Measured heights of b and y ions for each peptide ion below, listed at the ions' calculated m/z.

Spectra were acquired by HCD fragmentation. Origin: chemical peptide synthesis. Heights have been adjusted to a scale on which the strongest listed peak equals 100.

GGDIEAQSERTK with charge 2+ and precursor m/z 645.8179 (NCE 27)
115.05 1 b_2
147.11 7 y_1
230.08 28 b_3
248.16 10 y_2
343.16 25 b_4
404.26 20 y_3
410.22 9 y_7^2
472.20 27 b_5
474.74 28 y_8^2
522.24 3 b_10^2
531.28 88 y_9^2
533.30 11 y_4
543.24 18 b_6
572.77 3 b_11^2
588.80 26 y_10^2
617.31 8 y_11^2
620.34 52 y_5
671.30 10 b_7
748.39 50 y_6
758.33 3 b_8
819.43 100 y_7
887.37 3 b_9
948.47 84 y_8
1043.48 11 b_10
1061.56 3 y_9
1144.52 9 b_11

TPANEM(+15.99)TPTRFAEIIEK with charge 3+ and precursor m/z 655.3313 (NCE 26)
147.11 21 y_1
199.11 35 b_2
270.14 18 b_3
276.16 18 y_2
384.19 7 b_4
389.24 7 y_3
502.32 8 y_4
513.23 6 b_5
602.34 15 y_10^2
631.37 2 y_5
652.86 11 y_11^2
660.27 2 b_6
667.31 4 b_12^2
726.38 19 y_12^2
731.84 26 b_13^2
788.38 21 b_14^2
790.90 23 y_13^2
844.92 4 b_15^2
847.92 60 y_14^2
883.44 100 y_15^2
909.44 4 b_16^2
931.97 17 y_16^2

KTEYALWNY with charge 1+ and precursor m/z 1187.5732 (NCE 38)
182.08 14 y_1
230.15 74 b_2
296.12 44 y_2
359.19 70 b_3
522.26 37 b_4
593.29 100 b_5
706.38 80 b_6

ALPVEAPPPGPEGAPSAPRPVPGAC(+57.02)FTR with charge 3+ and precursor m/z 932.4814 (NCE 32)
175.12 2 y_1
185.13 2 b_2
276.17 1 y_2
282.18 5 b_3
381.25 1 b_4
404.69 1 y_7^2
423.24 1 y_3
510.29 4 b_5
581.33 8 b_6
583.27 1 y_4
629.33 1 y_11^2
664.85 1 y_12^2
678.38 1 b_7
756.89 5 y_14^2
792.41 1 y_15^2
808.38 2 y_7
820.92 8 y_16^2
885.44 1 y_17^2
933.97 5 y_18^2
962.48 6 y_19^2
1004.50 2 y_9
1011.00 26 y_20^2
1059.53 32 y_21^2
1108.06 100 y_22^2
1143.58 15 y_23^2
1208.10 9 y_24^2
1212.63 1 b_13
1257.63 2 y_25^2
1257.65 2 y_11
1306.16 2 y_26^2
1640.83 1 y_16

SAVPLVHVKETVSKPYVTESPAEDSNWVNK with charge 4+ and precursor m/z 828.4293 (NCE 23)
131.08 17 y_2^2
147.11 6 y_1
159.08 39 b_2
258.14 45 b_3
261.16 21 y_2
355.20 1 b_4
360.22 11 y_3
468.28 2 b_5
496.23 2 y_8^2
546.30 6 y_4
567.35 2 b_6
580.27 100 y_10^2
623.79 23 y_11^2
630.87 2 b_12^2
660.35 6 y_5
689.05 7 b_19^3
718.06 9 b_20^3
738.83 2 y_13^2
747.38 17 y_6
750.41 5 b_21^3
774.09 5 b_22^3
803.48 2 b_8
817.10 3 b_23^3
836.75 2 y_22^3
855.45 3 b_24^3
862.41 26 y_7
915.46 2 y_24^3
918.02 5 b_17^2
968.55 3 b_18^2
991.45 22 y_8
1018.52 84 y_27^3
1033.07 19 b_19^2
1051.55 5 y_28^3
1062.49 14 y_9
1076.59 31 b_20^2
1159.54 32 y_10
1190.57 2 y_21^2
1246.57 9 y_11
1254.62 3 y_22^2
1375.61 2 y_12
1383.20 2 b_26^2
1476.66 2 y_13

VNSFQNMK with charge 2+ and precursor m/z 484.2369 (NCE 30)
147.11 33 y_1
214.12 45 b_2
278.15 12 y_2
301.15 7 b_3
392.20 28 y_3
520.25 36 y_4
667.32 32 y_5
754.36 100 y_6
868.40 71 y_7

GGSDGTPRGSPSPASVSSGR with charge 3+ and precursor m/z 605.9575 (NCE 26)
115.05 3 b_2
202.08 6 b_3
232.14 2 y_2
296.66 1 y_6^2
317.11 9 b_4
319.17 7 y_3
374.13 2 b_5
380.70 100 y_8^2
406.20 33 y_4
424.22 1 y_9^2
436.70 2 b_10^2
472.74 11 y_10^2
475.18 4 b_6
485.22 2 b_11^2
505.27 16 y_5
528.74 14 b_12^2
577.27 6 b_13^2
592.30 50 y_6
612.78 12 b_14^2
656.30 5 b_15^2
663.34 20 y_7
671.35 51 y_14^2
705.83 2 b_16^2
721.87 12 y_15^2
728.33 1 b_8
749.35 2 b_17^2
750.38 44 y_16^2
760.39 45 y_8
785.35 1 b_9
807.90 22 y_17^2
847.43 5 y_9
851.41 7 y_18^2
872.39 12 b_10
944.48 5 y_10
1056.47 38 b_12
1224.56 1 b_14

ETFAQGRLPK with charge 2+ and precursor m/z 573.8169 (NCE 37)
147.11 12 y_1
231.10 27 b_2
244.17 50 y_2
349.72 6 y_6^2
357.25 6 y_3
378.17 8 b_3
385.24 17 y_7^2
449.20 3 b_4
458.77 21 y_8^2
509.30 10 y_9^2
513.35 5 y_4
570.37 81 y_5
698.43 79 y_6
769.47 100 y_7
790.38 16 b_7
903.47 7 b_8
916.54 50 y_8
1000.52 3 b_9
1017.58 3 y_9

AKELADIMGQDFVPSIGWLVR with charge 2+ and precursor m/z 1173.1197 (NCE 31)
175.12 9 y_1
200.14 8 b_2
274.19 4 y_2
329.18 9 b_3
387.27 7 y_3
442.27 12 b_4
513.30 13 b_5
628.33 25 b_6
630.37 22 y_5
741.41 21 b_7
830.49 4 y_7
872.45 16 b_8
927.54 100 y_8
1026.61 14 y_9
1057.53 9 b_10
1172.56 11 b_11
1288.70 16 y_11
1319.63 8 b_12
1416.76 8 y_12
1418.70 19 b_13
1473.78 44 y_13
1604.83 33 y_14
1717.91 11 y_15
1832.94 8 y_16
1903.97 6 y_17

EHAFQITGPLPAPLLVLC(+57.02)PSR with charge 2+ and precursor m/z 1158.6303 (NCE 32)
175.12 11 y_1
267.11 69 b_2
338.15 83 b_3
359.20 22 y_3
485.21 36 b_4
519.23 18 y_4
613.27 66 b_5
632.32 20 y_5
680.36 7 b_13^2
726.36 51 b_6
731.39 9 y_6
827.40 12 b_7
844.47 8 y_7
884.43 9 b_8
1054.61 30 y_9
1094.56 18 b_10
1222.70 70 y_11
1262.65 10 b_12
1432.83 59 y_13
1489.86 85 y_14
1590.90 100 y_15
1703.99 32 y_16
1832.05 14 y_17
1979.11 11 y_18

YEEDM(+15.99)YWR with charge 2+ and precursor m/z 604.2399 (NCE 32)
175.12 36 y_1
293.11 55 b_2
361.20 24 y_2
524.26 23 y_3
537.18 4 b_4
671.30 26 y_4
786.32 28 y_5
915.37 100 y_6
1044.41 41 y_7

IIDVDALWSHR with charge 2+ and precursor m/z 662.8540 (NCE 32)
175.12 17 y_1
227.18 29 b_2
312.18 6 y_2
342.20 37 b_3
399.21 21 y_3
492.26 6 y_8^2
549.77 22 y_9^2
585.29 36 y_4
606.31 14 y_10^2
627.33 5 b_6
698.37 19 y_5
769.41 29 y_6
884.44 55 y_7
983.51 24 y_8
1098.53 100 y_9
1211.62 8 y_10

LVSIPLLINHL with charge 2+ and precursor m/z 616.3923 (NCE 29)
132.10 7 y_1
213.16 32 b_2
269.16 4 y_2
300.19 28 b_3
383.20 11 y_3
410.26 19 y_7^2
413.28 4 b_4
496.29 6 y_4
609.37 5 y_5
819.51 100 y_7
932.59 5 y_8
1019.62 40 y_9
1118.69 7 y_10

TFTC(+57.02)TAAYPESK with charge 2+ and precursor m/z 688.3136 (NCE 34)
147.11 5 y_1
234.14 31 y_2
249.12 30 b_2
350.17 5 b_3
363.19 4 y_3
460.24 100 y_4
623.30 23 y_5
694.34 15 y_6
765.38 17 y_7
866.43 22 y_8
1026.46 9 y_9
1127.50 13 y_10